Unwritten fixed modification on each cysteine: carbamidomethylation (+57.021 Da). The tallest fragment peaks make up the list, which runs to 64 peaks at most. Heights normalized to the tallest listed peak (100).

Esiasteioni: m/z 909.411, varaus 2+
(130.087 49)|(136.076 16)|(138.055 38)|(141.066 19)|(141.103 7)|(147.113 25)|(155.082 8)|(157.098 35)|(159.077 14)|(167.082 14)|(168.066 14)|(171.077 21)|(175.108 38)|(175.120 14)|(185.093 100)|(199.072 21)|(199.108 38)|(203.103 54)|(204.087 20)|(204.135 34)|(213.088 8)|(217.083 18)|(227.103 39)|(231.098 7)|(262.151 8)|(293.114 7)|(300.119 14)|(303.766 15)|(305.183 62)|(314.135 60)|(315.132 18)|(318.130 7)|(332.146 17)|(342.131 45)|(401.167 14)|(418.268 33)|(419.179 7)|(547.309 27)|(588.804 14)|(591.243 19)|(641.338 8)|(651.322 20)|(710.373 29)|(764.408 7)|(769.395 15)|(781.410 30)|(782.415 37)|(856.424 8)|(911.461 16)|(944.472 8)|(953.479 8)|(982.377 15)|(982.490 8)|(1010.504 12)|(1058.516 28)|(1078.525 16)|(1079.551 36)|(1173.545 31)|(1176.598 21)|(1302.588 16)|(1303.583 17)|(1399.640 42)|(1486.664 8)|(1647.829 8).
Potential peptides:
1. TTESPEDGGYAYEITGK (confident)
Modified residues: none | Chemical formula: C78H116N18O32 | Theoretical neutral mass: 1816.8003 Da | Matched intensity: 67% | Bonds covered: 14 of 16 | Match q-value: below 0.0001 | Protein: Microtubule associated protein 1B (MAP1B, A0A9L0TGU3) | Protein positions: 1887-1903 | Residues the ladder does not order: none
Identified fragments:
185.09 → b(2)-H2O
305.18 → y(3)
314.14 → b(3)-H2O
203.10 → b(2)
130.09 → y(1)-NH3
342.13 → int. PED
1399.64 → y(13)
227.10 → int. PE
175.11 → a(2)
199.11 → int. PE-CO
204.14 → y(2)
418.27 → y(4)
1173.55 → y(11)
781.41 → y(7)
710.37 → y(6)
1058.52 → y(10)
547.31 → y(5)
147.11 → y(1)
199.07 → int. ES-H2O
141.07 → int. TG-H2O
217.08 → int. ES
1303.58 → y(12) 13C
332.15 → b(3)
136.08 → imm. Y
1302.59 → y(12)
401.17 → b(4)-H2O
159.08 → int. TG
300.12 → int. TES-H2O
1486.66 → y(14)
213.09 → int. TE-H2O
944.47 → y(8)
231.10 → int. TE
419.18 → b(4)
293.11 → int. YE
318.13 → int. TES

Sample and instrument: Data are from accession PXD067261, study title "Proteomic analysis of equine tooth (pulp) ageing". Sample from Equus caballus. Recorded for this sample: material: dental pulp of cheek tooth; extract: guanidine hydrochloride extract. Proteolysis was carried out with trypsin. Instrument: Q Exactive HF.